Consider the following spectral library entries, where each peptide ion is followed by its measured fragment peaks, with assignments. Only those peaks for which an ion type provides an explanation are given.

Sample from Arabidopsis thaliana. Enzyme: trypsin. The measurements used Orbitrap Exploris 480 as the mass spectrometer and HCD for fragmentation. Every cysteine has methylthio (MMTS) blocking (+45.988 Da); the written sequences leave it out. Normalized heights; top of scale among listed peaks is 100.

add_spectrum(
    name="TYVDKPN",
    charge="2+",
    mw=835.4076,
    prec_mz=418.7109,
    ms2=[(735.370, 3, "y6"), (572.305, 32, "y5"), (555.281, 4, "y5-NH3"), (473.236, 14, "y4"), (456.211, 2, "y4-NH3"), (440.251, 2, "VDKP internal"), (378.166, 1, "YVD internal"), (358.210, 8, "y3"), (343.199, 5, "VDK internal"), (341.183, 1, "y3-NH3"), (265.119, 12, "b2"), (263.139, 1, "YV internal"), (244.130, 14, "DK internal"), (237.124, 100, "y4++"), (235.145, 8, "YV-CO internal"), (230.114, 56, "y2"), (215.103, 1, "VD internal"), (213.088, 2, "y2-NH3"), (187.108, 1, "VD-CO internal"), (136.076, 26, "imm Y"), (133.061, 2, "y1")]
)
Probability correct: 99%

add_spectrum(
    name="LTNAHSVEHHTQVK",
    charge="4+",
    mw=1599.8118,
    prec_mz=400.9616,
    ms2=[(1064.550, 19, "y9"), (693.849, 17, "y12++"), (636.828, 32, "y11++"), (612.348, 46, "y5"), (601.309, 51, "y10++"), (594.336, 15, "y5-H2O"), (592.304, 26, "y10-H2O++"), (532.779, 53, "y9++"), (523.772, 14, "y9-H2O++"), (496.585, 51, "y13+++"), (475.290, 57, "y4"), (463.237, 25, "y12+++ isotope"), (462.902, 23, "y12+++"), (424.887, 13, "y11+++"), (375.207, 30, "y6++"), (374.241, 14, "y3"), (306.677, 60, "y5++"), (297.672, 16, "y5-H2O++"), (246.182, 21, "y2"), (187.145, 29, "a2"), (147.113, 70, "y1"), (130.087, 61, "y1-NH3"), (129.103, 100, "y1-H2O")]
)
Probability correct: 99%

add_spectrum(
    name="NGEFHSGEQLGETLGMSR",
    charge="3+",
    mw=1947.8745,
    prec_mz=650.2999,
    ms2=[(1364.642, 10, "y13"), (1156.495, 9, "b11"), (1099.486, 13, "b10"), (986.400, 57, "b9"), (963.499, 15, "y9"), (858.339, 19, "b8"), (850.412, 100, "y8"), (793.390, 22, "y7"), (664.346, 52, "y6"), (563.298, 34, "y5"), (484.698, 9, "b9-H2O++"), (450.214, 95, "y4"), (429.673, 9, "b8++"), (393.191, 9, "y3"), (301.114, 12, "b3"), (262.151, 17, "y2"), (187.072, 17, "GE internal"), (175.120, 16, "y1"), (172.072, 14, "b2"), (169.061, 8, "GE-H2O internal"), (120.081, 24, "imm F")]
)
Probability correct: 99%

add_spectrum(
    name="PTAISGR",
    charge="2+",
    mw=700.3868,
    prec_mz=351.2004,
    ms2=[(604.343, 100, "y6"), (587.320, 2, "y6-NH3"), (586.332, 6, "y6-H2O"), (503.295, 74, "y5"), (486.270, 2, "y5-NH3"), (485.283, 1, "y5-H2O"), (432.258, 20, "y4"), (415.230, 2, "y4-NH3"), (373.210, 1, "TAIS internal"), (319.173, 16, "y3"), (302.147, 11, "y3-NH3"), (286.177, 1, "TAI internal"), (270.146, 4, "b3"), (252.135, 7, "b3-H2O"), (232.141, 2, "y2"), (215.114, 2, "y2-NH3"), (199.108, 14, "b2"), (185.129, 2, "AI internal"), (181.098, 12, "b2-H2O"), (175.119, 6, "y1"), (173.093, 5, "TA internal"), (171.113, 35, "a2"), (158.093, 5, "y1-NH3"), (157.134, 2, "AI-CO internal"), (155.082, 2, "TA-H2O internal"), (145.098, 2, "TA-CO internal")]
)
Probability correct: 99%

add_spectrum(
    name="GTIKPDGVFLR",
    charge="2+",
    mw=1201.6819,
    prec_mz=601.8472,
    ms2=[(1044.623, 3, "y9"), (931.539, 12, "y8"), (803.443, 100, "y7"), (786.420, 2, "y7-NH3"), (785.432, 1, "y7-H2O"), (706.390, 5, "y6"), (592.844, 6, "precursor-H2O++"), (591.363, 21, "y5"), (516.247, 1, "PDGVF internal"), (466.272, 13, "y8++"), (457.760, 2, "y8-NH3++"), (435.272, 1, "y3"), (418.246, 1, "y3-NH3"), (402.225, 2, "y7++"), (382.246, 1, "b4-H2O"), (369.178, 1, "PDGV internal"), (341.184, 2, "KPD internal"), (254.151, 9, "b3-H2O"), (242.187, 8, "IK internal"), (226.155, 5, "KP internal"), (215.140, 3, "TI internal"), (187.145, 1, "TI-CO internal"), (175.119, 6, "y1"), (159.077, 3, "b2"), (131.082, 2, "a2"), (120.081, 1, "imm F")]
)
Probability correct: 99%